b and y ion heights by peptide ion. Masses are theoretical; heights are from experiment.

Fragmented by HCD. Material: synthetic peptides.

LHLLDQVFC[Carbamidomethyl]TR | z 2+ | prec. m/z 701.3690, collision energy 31
[175.119] 332 = y1
[251.150] 999 = b2
[276.167] 49 = y2
[364.234] 388 = b3
[410.240] 25 = b7 2+
[436.197] 45 = y3
[477.318] 11 = b4
[576.298] 23 = y9 2+
[583.266] 122 = y4
[592.345] 35 = b5
[644.827] 218 = y10 2+
[682.334] 41 = y5
[720.404] 21 = b6
[810.393] 180 = y6
[819.472] 12 = b7
[925.420] 159 = y7
[966.541] 4 = b8
[1038.504] 335 = y8
[1126.571] 19 = b9
[1151.588] 401 = y9
[1227.619] 3 = b10
[1288.647] 6 = y10

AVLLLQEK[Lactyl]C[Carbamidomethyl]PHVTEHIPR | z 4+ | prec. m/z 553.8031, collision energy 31
[171.113] 816 = b2
[175.119] 190 = y1
[193.132] 12 = y3 2+
[272.172] 354 = y2
[284.197] 589 = b3
[326.182] 17 = y5 2+
[362.533] 20 = y9 3+
[376.706] 7 = y6 2+
[397.281] 105 = b4
[426.240] 58 = y7 2+
[494.770] 298 = y8 2+
[522.315] 73 = y4
[543.296] 275 = y9 2+
[651.357] 57 = y5
[681.366] 2 = b11 2+
[681.367] 29 = y16 3+
[714.389] 999 = y17 3+
[730.900] 11 = b12 2+
[752.405] 253 = y6
[787.891] 4 = y12 2+
[851.473] 20 = y7
[988.532] 33 = y8
[1085.585] 118 = y9

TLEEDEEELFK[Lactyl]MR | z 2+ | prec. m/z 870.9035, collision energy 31
[175.119] 340 = y1
[215.139] 999 = b2
[306.159] 289 = y2
[344.182] 266 = b3
[506.276] 485 = y3
[577.282] 5 = y8 2+
[588.251] 64 = b5
[653.344] 543 = y4
[699.316] 11 = y10 2+
[717.294] 17 = b6
[763.838] 19 = y11 2+
[766.428] 333 = y5
[783.848] 19 = b12 2+
[846.336] 20 = b7
[895.471] 383 = y6
[975.379] 13 = b8
[1024.513] 492 = y7
[1153.556] 259 = y8
[1268.583] 511 = y9
[1397.625] 375 = y10
[1526.668] 332 = y11

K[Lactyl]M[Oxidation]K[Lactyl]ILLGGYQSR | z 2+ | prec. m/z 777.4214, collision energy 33
[175.119] 129 = y1
[262.151] 60 = y2
[348.159] 373 = b2
[390.210] 31 = y3
[548.275] 431 = b3
[553.273] 23 = y4
[610.294] 100 = y5
[661.359] 187 = b4
[667.316] 757 = y6
[774.443] 61 = b5
[780.400] 579 = y7
[893.484] 999 = y8
[944.549] 113 = b7
[1006.568] 512 = y9
[1206.684] 722 = y10
[1353.719] 36 = y11

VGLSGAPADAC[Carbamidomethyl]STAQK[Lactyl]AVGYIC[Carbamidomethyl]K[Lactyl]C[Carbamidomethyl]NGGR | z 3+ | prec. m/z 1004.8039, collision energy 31
[175.119] 163 = y1
[232.140] 108 = y2
[270.181] 106 = b3
[289.162] 289 = y3
[403.205] 357 = y4
[414.235] 48 = b5
[485.272] 999 = b6
[582.325] 42 = b7
[653.362] 86 = b8
[678.313] 35 = y11 2+
[763.352] 14 = y6
[768.389] 154 = b9
[793.878] 20 = b16 2+
[839.426] 84 = b10
[877.919] 4 = y14 2+
[907.441] 5 = b19 2+
[999.456] 43 = b11
[1007.478] 3 = y17 2+
[1123.012] 216 = y19 2+
[1187.536] 8 = b13
[1199.530] 60 = y9
[1216.044] 8 = y21 2+
[1225.588] 14 = b23 2+
[1256.551] 5 = y10
[1258.573] 125 = b14
[1328.599] 3 = y24 2+
[1355.620] 68 = y11
[1362.625] 4 = b25 2+
[1372.115] 9 = y25 2+
[1386.632] 61 = b15
[1457.168] 41 = y27 2+
[1657.785] 8 = b17
[1813.875] 35 = b19

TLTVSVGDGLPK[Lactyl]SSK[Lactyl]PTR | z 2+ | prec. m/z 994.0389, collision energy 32
[175.119] 234 = y1
[215.139] 340 = b2
[316.187] 205 = b3
[373.219] 206 = y3
[502.287] 38 = b5
[573.336] 118 = y4
[660.367] 64 = y5
[747.400] 92 = y6
[943.509] 73 = b10
[943.515] 73 = y17 2+
[947.516] 27 = y7
[1044.568] 999 = y8
[1157.652] 100 = y9
[1214.674] 319 = y10
[1327.710] 29 = b13
[1329.701] 64 = y11
[1386.722] 435 = y12
[1485.791] 123 = y13
[1572.823] 186 = y14
[1671.891] 19 = y15
[1772.939] 11 = y16